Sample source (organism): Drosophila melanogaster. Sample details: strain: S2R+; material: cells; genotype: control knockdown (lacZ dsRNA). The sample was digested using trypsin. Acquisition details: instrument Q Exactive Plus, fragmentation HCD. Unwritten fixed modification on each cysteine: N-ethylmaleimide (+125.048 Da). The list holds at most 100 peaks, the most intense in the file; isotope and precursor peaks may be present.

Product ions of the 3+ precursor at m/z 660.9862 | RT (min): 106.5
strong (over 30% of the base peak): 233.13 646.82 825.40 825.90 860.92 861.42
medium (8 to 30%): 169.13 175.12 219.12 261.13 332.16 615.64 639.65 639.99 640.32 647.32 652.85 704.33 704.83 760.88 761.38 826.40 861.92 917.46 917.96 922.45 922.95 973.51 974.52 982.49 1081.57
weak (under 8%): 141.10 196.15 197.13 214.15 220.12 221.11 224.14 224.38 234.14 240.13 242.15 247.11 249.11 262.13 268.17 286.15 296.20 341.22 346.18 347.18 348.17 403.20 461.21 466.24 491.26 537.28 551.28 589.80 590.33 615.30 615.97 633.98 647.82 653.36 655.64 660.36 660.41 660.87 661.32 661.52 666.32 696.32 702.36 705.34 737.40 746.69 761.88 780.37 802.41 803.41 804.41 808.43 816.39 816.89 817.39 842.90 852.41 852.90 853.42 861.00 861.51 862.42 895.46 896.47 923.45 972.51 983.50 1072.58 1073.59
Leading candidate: M[Oxidation]LAEIDNRELNEAYQR (99%)
Intensity explained: 68%
Bonds covered: 12 of 15
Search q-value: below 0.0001
Neutral mass: 1979.937 Da
Stretches of unproven order: R8-L10, Y14-Q15
Labelled peaks: y1 = 175.12, y3 = 466.24, y4 = 537.28, y5 = 666.32, y6 = 780.37, y9++ = 589.80, y10++ = 646.82, y11++ = 704.33, y12++ = 760.88, y13++ = 825.40, y14++ = 860.92, y15++ = 917.46, b2 = 261.13, b3 = 332.16, b4 = 461.21, y2-NH3 = 286.15, y13-H2O++ = 816.39, y14-NH3++ = 852.41, b2-CH4SO = 197.13, b3-CH4SO = 268.17, b8-CH4SO = 895.46, a2 = 233.13, precursor-CH4SO+++ = 639.65, a2 isotope = 234.14, b2 isotope = 262.13, precursor-CH4SO+++ isotope = 639.99, precursor-CH4SO+++ 2nd isotope = 640.32, y10++ isotope = 647.32, y10++ 2nd isotope = 647.82, y11++ isotope = 704.83, y11++ 2nd isotope = 705.34, y12++ isotope = 761.38, y12++ 2nd isotope = 761.88, y13-H2O++ isotope = 816.89, y13-H2O++ 2nd isotope = 817.39, y13++ isotope = 825.90, y13++ 2nd isotope = 826.40, y14-NH3++ isotope = 852.90, y14++ isotope = 861.42, y14++ 2nd isotope = 861.92, y14++ 3rd isotope = 862.42, b8-CH4SO isotope = 896.47, y15++ isotope = 917.96